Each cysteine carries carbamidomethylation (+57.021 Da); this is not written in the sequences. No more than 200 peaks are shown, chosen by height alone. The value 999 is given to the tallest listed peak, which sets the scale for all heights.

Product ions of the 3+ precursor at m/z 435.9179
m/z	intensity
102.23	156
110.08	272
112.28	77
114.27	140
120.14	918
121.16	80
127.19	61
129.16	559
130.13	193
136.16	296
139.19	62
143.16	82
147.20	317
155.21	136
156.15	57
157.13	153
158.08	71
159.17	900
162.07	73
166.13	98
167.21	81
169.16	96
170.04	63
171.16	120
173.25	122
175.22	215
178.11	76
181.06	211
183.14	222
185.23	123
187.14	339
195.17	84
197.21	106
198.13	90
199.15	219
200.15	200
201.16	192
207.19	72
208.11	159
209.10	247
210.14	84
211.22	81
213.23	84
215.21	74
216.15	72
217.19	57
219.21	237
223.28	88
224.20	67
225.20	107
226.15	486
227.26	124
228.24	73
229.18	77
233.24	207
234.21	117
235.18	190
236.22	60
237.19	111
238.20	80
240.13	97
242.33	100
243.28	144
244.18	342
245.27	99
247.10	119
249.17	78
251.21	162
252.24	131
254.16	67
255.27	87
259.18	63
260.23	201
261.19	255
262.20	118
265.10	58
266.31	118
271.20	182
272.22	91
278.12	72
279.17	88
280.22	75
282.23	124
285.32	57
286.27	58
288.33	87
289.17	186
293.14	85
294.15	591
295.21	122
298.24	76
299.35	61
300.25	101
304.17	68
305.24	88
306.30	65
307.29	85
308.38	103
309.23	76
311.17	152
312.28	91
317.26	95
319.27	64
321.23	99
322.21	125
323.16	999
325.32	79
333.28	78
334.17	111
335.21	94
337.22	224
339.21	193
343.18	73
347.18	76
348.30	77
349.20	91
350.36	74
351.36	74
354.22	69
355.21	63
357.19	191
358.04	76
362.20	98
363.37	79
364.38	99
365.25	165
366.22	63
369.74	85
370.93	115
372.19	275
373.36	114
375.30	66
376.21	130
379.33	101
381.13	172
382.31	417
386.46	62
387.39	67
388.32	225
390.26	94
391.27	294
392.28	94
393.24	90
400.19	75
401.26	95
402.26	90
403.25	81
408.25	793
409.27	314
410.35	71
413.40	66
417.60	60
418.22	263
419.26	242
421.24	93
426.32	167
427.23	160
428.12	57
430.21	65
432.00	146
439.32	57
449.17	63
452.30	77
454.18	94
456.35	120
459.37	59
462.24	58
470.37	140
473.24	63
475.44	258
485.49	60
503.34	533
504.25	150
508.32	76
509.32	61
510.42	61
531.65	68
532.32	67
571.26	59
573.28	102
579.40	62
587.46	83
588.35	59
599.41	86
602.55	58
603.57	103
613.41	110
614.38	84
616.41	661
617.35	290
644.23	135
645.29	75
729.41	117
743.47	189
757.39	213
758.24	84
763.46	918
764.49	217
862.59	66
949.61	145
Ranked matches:
1. ENISVFLDKLK [99%]
Mass error: -1.6 ppm | Matched intensity: 23% | Bonds covered: 9 of 10 | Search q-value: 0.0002 | Species: Salmonella phage | Order not fixed by the main ion series: E1-N2
Labelled peaks: immonium F = 120.14 | y1-H2O = 129.16 | y1 = 147.20 | b2 = 244.18 | y2 = 260.23 | b3-H2O = 339.21 | b3 = 357.19 | y6^2 = 382.31 | y3 = 388.32 | y7^2 = 432.00 | y8^2 = 475.44 | y4 = 503.34 | y4 isotope = 504.25 | y5 = 616.41 | y5 isotope = 617.35 | y6 = 763.46 | y6 isotope = 764.49 | y7 = 862.59 | y8 = 949.61

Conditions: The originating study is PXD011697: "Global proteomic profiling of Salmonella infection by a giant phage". Sample origin: Salmonella phage SPN3US. Conditions of this sample: material: cells; medium: M9CA medium with glucose. Digestion: trypsin. MS/MS acquired on Orbitrap Fusion Lumos. The fragment scans are low resolution (about ±0.5 m/z).